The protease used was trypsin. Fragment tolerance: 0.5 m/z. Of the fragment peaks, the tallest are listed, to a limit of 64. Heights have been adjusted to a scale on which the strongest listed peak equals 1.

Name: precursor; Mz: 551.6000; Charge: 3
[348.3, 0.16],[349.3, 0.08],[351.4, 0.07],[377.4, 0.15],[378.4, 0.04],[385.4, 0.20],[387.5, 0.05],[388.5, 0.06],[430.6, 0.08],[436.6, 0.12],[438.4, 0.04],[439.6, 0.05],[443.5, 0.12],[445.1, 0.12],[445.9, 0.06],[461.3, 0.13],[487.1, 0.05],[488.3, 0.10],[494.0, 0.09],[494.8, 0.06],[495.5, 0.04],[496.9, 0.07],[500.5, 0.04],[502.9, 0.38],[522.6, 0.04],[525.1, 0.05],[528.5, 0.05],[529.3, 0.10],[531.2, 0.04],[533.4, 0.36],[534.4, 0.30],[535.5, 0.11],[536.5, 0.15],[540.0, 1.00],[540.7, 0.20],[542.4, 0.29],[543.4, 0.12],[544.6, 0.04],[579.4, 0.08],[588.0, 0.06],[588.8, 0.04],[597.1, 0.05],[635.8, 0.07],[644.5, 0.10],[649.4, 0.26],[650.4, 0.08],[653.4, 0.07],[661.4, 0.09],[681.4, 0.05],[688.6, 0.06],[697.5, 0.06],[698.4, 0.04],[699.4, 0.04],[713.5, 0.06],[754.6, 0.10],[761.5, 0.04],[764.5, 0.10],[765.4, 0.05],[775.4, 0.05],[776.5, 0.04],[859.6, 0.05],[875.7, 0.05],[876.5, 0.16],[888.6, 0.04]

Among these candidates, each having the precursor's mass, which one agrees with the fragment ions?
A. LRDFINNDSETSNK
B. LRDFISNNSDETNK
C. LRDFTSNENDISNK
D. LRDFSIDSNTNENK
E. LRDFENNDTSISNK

E, which is LRDFENNDTSISNK. Counting the matched b and y ions gives 4 for A, 2 for B, 5 for C, 3 for D and 14 for E.

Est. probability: 0.99
What each peak is: 348.3 y3; 385.4 b3; 445.1 b7^2; 461.3 y4; 494.0 b8-H2O^2; 496.9 y9^2; 502.9 b8^2; 649.4 y6; 650.4 y6 M+1; 653.4 b11^2; 661.4 b5; 764.5 y7; 765.4 y7 M+1; 775.4 b6